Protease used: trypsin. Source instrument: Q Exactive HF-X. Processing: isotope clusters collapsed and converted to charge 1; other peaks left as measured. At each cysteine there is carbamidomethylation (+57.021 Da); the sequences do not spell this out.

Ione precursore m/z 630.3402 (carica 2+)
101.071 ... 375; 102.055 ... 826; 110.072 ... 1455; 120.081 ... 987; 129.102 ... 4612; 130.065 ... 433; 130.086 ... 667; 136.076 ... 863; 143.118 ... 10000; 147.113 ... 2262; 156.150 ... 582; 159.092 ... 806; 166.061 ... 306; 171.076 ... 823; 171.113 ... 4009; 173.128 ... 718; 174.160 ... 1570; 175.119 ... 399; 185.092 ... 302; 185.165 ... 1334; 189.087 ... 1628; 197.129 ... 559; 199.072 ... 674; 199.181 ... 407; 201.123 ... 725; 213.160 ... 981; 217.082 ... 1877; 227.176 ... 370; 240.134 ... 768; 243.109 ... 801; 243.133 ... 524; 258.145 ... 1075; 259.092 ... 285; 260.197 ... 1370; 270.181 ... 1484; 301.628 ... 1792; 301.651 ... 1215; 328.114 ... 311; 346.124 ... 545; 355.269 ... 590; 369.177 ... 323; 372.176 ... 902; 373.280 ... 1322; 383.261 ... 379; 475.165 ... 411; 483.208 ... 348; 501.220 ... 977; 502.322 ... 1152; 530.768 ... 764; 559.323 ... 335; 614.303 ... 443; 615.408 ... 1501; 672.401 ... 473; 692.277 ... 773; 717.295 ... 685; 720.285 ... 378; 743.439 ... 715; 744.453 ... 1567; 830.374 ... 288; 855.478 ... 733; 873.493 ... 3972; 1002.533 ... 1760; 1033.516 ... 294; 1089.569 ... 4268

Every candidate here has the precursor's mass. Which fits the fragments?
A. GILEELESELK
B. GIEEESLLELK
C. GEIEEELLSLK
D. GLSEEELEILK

Answer: D
Count the b and y ions that match: 4 for A, 6 for B, 2 for C and 11 for D.

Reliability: firm, 99%
Ions assigned: 102.055: immonium E, 129.102: y1-H2O, 130.086: y1-NH3, 143.118: a2, 147.113: y1, 171.113: b2, 173.128: internal LS-CO, 189.087: internal SE-CO, 199.072: internal SE-H2O, 199.181: internal IL-CO, 201.123: internal LS, 217.082: internal SE, 227.176: internal IL, 240.134: b3-H2O, 243.133: internal EL, 258.145: b3, 259.092: internal EE, 260.197: y2, 328.114: internal SEE-H2O, 346.124: internal SEE, 355.269: y3-H2O, 369.177: b4-H2O, 372.176: internal EEL, 373.280: y3, 475.165: internal SEEE, 501.220: internal EEEL, 502.322: y4, 615.408: y5, 744.453: y6, 855.478: y7-H2O, 873.493: y7, 1002.533: y8, 1089.569: y9